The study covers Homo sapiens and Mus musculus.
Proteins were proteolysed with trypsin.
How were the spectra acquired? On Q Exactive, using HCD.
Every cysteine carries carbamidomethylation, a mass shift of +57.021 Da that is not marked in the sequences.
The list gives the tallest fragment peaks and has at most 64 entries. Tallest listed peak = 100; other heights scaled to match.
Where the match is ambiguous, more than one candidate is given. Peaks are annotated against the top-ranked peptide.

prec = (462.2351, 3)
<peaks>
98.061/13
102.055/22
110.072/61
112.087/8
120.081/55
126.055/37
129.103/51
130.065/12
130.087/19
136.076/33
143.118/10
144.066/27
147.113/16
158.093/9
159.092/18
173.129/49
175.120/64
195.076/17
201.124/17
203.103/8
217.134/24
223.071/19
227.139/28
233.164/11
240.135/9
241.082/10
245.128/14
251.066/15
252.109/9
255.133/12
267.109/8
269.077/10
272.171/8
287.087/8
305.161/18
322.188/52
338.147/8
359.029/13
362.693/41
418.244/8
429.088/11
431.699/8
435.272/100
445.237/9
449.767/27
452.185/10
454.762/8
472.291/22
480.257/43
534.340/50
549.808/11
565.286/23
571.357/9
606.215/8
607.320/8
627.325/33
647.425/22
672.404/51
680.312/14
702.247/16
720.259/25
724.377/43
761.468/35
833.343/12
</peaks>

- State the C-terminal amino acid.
  Arginine [R].

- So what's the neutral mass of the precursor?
  Taking the proton mass 1.00728 off the m/z and then multiplying by 3 gives 1383.683 Da.

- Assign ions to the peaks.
  175.120 y1 +R, 322.188 y2 +F, 435.272 y3 +L, 534.340 y4 +V, 647.425 y5 +L, 761.468 y6 +N, 449.767 y7²⁺ +H, 549.808 y9²⁺ +AE, 607.320 y10²⁺ +D, 287.087 b2 +[Acetyl]-ED, 158.093 y1-NH3, 305.161 y2-NH3, 418.244 y3-NH3, 269.077 b2-H2O, 606.215 b5-H2O, 720.259 b6-H2O, 833.343 b7-H2O, 144.066 a1, 252.109 internal-HN, 267.109 internal-EH, 338.147 internal-AEH, 102.055 Imm-E, 110.072 Imm-H, 112.087 Imm-R-NH3, 120.081 Imm-F

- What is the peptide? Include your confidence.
  - [Acetyl]-EDAEHNLVLFR (strong, 85%)